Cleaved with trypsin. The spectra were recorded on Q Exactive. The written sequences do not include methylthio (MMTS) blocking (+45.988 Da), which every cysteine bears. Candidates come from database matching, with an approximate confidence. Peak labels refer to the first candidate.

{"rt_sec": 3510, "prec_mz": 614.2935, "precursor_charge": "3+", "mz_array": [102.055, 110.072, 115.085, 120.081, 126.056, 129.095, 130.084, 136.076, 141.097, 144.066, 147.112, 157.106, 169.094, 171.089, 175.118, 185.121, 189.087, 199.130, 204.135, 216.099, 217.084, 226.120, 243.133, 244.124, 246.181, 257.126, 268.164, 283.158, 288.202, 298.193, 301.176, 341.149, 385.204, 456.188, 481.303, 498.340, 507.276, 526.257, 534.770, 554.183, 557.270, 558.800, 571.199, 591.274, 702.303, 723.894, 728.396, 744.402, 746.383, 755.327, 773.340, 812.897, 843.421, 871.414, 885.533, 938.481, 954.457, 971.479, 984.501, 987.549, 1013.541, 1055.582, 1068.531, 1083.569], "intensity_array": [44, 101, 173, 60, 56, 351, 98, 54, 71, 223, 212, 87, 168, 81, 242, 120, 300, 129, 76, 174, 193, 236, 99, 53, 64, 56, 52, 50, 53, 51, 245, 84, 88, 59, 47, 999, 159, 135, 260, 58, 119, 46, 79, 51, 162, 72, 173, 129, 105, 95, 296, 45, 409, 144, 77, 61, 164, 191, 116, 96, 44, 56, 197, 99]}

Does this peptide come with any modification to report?
No reportable modification.

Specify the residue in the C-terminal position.
Arginine (R)

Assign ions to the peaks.
| m/z | ion |
|---|---|
| 157.106 | y1-H2O |
| 175.118 | y1 |
| 189.087 | a2 |
| 217.084 | b2 |
| 226.120 | internal-PQ |
| 257.126 | internal-GQA |
| 288.202 | y2 |
| 498.340 | y4 |
| 526.257 | y9-NH3++ |
| 534.770 | y9++ |
| 571.199 | internal-PQDDD |
| 702.303 | b7 |
| 728.396 | y6 |
| 755.327 | b8-H2O |
| 773.340 | b8 |
| 812.897 | y15++ |
| 843.421 | y7 |
| 954.457 | y8-NH3 |
| 971.479 | y8 |
| 1068.531 | y9 |

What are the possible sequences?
{"DTGDKGQAPQDDDPLLR": 0.99}

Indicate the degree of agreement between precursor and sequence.
With a calculated m/z of 614.2939, the error comes to -0.7 ppm.

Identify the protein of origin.
Band 3 anion transport protein (SLC4A1, P15575), residues 371 to 387 (not unique: other genes encoding it, 1).

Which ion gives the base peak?
That's y4 at m/z 498.340, in other words the last 4 residues (PLLR), charge 1+.